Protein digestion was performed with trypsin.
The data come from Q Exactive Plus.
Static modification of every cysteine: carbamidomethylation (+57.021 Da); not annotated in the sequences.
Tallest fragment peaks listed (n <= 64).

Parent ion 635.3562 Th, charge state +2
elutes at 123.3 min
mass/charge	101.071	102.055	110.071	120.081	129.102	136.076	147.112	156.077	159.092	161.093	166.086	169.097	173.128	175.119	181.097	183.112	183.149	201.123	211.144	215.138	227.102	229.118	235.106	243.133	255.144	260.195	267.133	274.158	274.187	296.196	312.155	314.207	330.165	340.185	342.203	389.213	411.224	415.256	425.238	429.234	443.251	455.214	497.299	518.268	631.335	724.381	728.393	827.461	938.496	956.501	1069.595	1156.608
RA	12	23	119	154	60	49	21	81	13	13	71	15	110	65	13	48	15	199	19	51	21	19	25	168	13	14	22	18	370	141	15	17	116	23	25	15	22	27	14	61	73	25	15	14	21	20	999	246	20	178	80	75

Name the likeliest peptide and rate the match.
#1 LSLEVPLEDVR [very high]

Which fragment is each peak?
y6	728.393
y2	274.187
y7	827.461
b2	201.123
y8	956.501
LE internal	243.133
b3-18	296.196
SLE internal	330.165
a2	173.128
y9	1069.595
y10	1156.608
b4	443.251
y1	175.119
SLEV internal	429.234
LE-28 internal	215.138
b2-18	183.112
a4	415.256
LEV internal	342.203
PLED internal	455.214
immonium E	102.055
PLE internal	340.185
y5	631.335
y8-18	938.496
EV internal	229.118
PL internal	211.144
b3	314.207
SLE-18 internal	312.155
y3	389.213
PL-28 internal	183.149
b4-18	425.238